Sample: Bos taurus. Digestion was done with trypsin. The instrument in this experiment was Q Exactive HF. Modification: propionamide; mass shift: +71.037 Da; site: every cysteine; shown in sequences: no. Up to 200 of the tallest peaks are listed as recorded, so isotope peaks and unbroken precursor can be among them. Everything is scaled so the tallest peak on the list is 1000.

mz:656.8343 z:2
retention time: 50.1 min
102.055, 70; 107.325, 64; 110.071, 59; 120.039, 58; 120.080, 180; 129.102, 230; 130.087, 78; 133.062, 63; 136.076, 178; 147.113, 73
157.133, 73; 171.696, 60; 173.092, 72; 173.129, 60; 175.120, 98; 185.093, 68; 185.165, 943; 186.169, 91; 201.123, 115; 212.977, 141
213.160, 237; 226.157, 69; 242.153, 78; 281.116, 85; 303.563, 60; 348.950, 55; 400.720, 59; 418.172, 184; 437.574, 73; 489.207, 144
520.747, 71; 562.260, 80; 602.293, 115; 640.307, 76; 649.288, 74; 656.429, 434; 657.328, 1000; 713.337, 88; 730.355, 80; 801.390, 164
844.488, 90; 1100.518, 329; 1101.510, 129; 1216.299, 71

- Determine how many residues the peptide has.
  Peptide length = 13 residues.

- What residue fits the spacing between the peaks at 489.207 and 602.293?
  Observed difference: 113.086. Matching residue: leucine or isoleucine (L/I). Residue mass: 113.084.

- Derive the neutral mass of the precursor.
  1311.654 Da, found by subtracting 1.00728 from the m/z and multiplying the difference by 2.

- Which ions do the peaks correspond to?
    281.116 y2 +FD
  418.172 y3 +H
  489.207 y4 +A
  602.293 y5 +L
  730.355 y6 +Q
  801.390 y7 +A
  1100.518 y11
  213.160 b2 +IV
  713.337 y6-NH3
  185.165 a2
  110.071 immonium H
  120.080 immonium F
  186.169 a2 13C

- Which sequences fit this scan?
  - IVGGNAAQLAHFD (high)

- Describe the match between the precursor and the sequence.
  The m/z calculates to 656.8359, so the error is -2.4 ppm.

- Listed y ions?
  y2, y3, y4, y5, y6, y7 and y11.